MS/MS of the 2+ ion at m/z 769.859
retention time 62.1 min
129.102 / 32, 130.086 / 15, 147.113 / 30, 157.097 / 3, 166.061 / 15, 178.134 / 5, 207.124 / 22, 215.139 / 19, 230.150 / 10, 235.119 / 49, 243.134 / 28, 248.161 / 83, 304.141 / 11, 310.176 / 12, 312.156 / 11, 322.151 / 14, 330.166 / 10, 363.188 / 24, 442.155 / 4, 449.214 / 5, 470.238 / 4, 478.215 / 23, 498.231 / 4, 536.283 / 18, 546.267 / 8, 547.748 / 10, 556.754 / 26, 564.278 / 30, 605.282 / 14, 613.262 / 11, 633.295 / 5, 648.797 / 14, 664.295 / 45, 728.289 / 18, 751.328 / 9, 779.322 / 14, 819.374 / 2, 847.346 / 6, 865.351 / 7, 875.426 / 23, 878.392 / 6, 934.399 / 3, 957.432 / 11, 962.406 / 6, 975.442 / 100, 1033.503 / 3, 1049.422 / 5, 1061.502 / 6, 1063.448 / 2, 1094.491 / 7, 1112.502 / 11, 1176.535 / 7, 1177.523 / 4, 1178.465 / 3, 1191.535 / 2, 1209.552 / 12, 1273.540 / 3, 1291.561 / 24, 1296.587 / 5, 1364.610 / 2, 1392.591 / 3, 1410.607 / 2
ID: IESPHPVDWN[Deamidated]DTK (99%)
PTMs: deamidation on N10
Molecular formula: C68H99N17O24
Explained intensity: 88%
Source protein: ATP-dependent DNA/RNA helicase DHX36 (DHX36, Q9H2U1)
Taxon: Homo sapiens
Neutral mass: 1537.703 Da
Fragment matches:
129.102 / 32 y1-H2O, 130.086 / 15 y1-NH3, 147.113 / 30 y1, 157.097 / 3 none, 166.061 / 15 none, 178.134 / 5 none, 207.124 / 22 int(PH-CO), 215.139 / 19 a2, 230.150 / 10 y2-H2O, 235.119 / 49 int(PH), 243.134 / 28 b2, 248.161 / 83 y2, 304.141 / 11 int(SPH-H2O), 310.176 / 12 none, 312.156 / 11 b3-H2O, 322.151 / 14 int(SPH), 330.166 / 10 b3, 363.188 / 24 y3, 442.155 / 4 none, 449.214 / 5 int(HPVD), 470.238 / 4 none, 478.215 / 23 y4, 498.231 / 4 int(PVDW), 536.283 / 18 a5, 546.267 / 8 b5-H2O, 547.748 / 10 y9-H2O^2+, 556.754 / 26 y9^2+, 564.278 / 30 b5, 605.282 / 14 y10^2+, 613.262 / 11 int(PVDWN[Deamidated]), 633.295 / 5 none, 648.797 / 14 y11^2+, 664.295 / 45 y5, 728.289 / 18 int(PVDWN[Deamidated]D), 751.328 / 9 none, 779.322 / 14 y6, 819.374 / 2 none, 847.346 / 6 none, 865.351 / 7 none, 875.426 / 23 b8, 878.392 / 6 y7, 934.399 / 3 none, 957.432 / 11 y8-H2O, 962.406 / 6 none, 975.442 / 100 y8, 1033.503 / 3 none, 1049.422 / 5 none, 1061.502 / 6 b9, 1063.448 / 2 none, 1094.491 / 7 y9-H2O, 1112.502 / 11 y9, 1176.535 / 7 b10, 1177.523 / 4 none, 1178.465 / 3 none, 1191.535 / 2 y10-H2O, 1209.552 / 12 y10, 1273.540 / 3 b11-H2O, 1291.561 / 24 b11, 1296.587 / 5 y11, 1364.610 / 2 none, 1392.591 / 3 none, 1410.607 / 2 none

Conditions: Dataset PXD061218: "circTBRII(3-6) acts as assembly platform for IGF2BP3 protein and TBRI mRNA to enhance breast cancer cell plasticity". The analysed material came from Homo sapiens. Experimental condition: strain: MDA-MB-231; material: cell lysate; extract: RNA pull-down with biotinylated antisense probe, on-bead tryptic digest. Digestion protease: trypsin. The measurements used Orbitrap Exploris 480 as the mass spectrometer and HCD for fragmentation.